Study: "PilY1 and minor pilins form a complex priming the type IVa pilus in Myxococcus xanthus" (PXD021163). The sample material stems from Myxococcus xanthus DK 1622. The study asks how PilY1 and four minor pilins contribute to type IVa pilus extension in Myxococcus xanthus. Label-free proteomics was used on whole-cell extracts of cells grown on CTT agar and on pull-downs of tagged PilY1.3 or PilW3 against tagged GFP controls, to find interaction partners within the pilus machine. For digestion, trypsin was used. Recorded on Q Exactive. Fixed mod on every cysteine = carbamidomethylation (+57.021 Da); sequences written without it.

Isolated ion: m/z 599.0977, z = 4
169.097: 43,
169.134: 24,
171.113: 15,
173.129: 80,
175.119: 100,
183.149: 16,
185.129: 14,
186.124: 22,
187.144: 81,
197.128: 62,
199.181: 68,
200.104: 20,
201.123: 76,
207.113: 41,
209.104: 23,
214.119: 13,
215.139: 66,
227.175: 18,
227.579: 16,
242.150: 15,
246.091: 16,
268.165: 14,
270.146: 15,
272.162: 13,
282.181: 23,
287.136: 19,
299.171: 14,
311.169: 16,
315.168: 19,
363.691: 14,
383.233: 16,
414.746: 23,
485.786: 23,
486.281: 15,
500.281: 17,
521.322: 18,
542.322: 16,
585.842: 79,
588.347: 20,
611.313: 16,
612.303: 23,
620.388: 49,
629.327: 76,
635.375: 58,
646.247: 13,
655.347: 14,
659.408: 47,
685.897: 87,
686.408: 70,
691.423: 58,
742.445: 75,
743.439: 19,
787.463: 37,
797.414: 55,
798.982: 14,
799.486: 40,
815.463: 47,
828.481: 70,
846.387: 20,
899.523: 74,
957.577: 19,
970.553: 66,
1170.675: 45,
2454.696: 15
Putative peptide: LTANTQPAILTVSLAAHAVFAKR
Conf.: almost certain
Could also be: -
Modifications: none
Elemental formula: C108H181N31O30
Mass error: +1.1 ppm
Cleavages seen: 15 of 22
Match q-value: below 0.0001
Neutral mass: 2392.362 Da
Order not shown by the fragments: L1-T2, A3-Q6, P7-A8, F20-K22
Assignments: 169.097 [int(PA)]; 171.113 [int(AV)]; 173.129 [int(TV-CO)]; 175.119 [y1+]; 185.129 [int(AI)]; 187.144 [a2+]; 197.128 [b2-H2O+]; 199.181 [int(IL-CO)]; 201.123 [int(TV)]; 209.104 [int(AH)]; 215.139 [b2+]; 227.175 [int(IL)]; 268.165 [b3-H2O+]; 272.162 [int(SLA)]; 282.181 [int(PAI)]; 287.136 [int(TAN)]; 414.746 [y7++]; 485.786 [y9++]; 521.322 [y4+]; 542.322 [y10++]; 585.842 [y11++]; 611.313 [b6-H2O+]; 612.303 [b6-NH3+]; 620.388 [y5+]; 629.327 [b6+]; 635.375 [y12++]; 685.897 [y13++]; 691.423 [y6+]; 742.445 [y14++]; 797.414 [b8+]; 798.982 [y15++]; 828.481 [y7+]; 899.523 [y8+]; 970.553 [y9+]; 1170.675 [y11+]